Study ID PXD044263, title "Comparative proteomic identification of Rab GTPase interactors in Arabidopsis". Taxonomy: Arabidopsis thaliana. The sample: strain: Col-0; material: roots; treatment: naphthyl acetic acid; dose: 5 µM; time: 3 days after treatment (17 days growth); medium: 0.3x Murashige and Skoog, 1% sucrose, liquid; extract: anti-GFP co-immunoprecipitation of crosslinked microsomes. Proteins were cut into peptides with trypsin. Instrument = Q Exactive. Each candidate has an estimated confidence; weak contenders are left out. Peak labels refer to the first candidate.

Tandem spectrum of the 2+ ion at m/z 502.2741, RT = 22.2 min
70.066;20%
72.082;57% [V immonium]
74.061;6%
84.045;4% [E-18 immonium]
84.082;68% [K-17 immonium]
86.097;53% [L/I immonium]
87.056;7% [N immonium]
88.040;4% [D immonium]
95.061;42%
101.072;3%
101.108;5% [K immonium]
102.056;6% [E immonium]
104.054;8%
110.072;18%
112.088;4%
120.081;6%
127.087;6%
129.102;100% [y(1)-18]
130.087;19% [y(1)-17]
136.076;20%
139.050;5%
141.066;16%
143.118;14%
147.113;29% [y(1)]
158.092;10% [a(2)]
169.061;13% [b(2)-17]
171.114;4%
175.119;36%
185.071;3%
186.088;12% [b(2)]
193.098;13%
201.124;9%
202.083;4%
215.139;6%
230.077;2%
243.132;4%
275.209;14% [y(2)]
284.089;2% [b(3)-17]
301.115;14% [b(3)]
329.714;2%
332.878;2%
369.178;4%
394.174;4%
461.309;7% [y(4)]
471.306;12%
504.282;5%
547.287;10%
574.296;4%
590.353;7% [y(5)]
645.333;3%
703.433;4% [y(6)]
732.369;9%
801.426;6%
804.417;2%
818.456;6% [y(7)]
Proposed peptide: ANDLESVKK
Probability correct: 99%
Error: -0.9 ppm
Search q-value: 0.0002
Observed mass: 1002.534 Da
Residues whose order the peaks leave open: A1-N2, S6-V7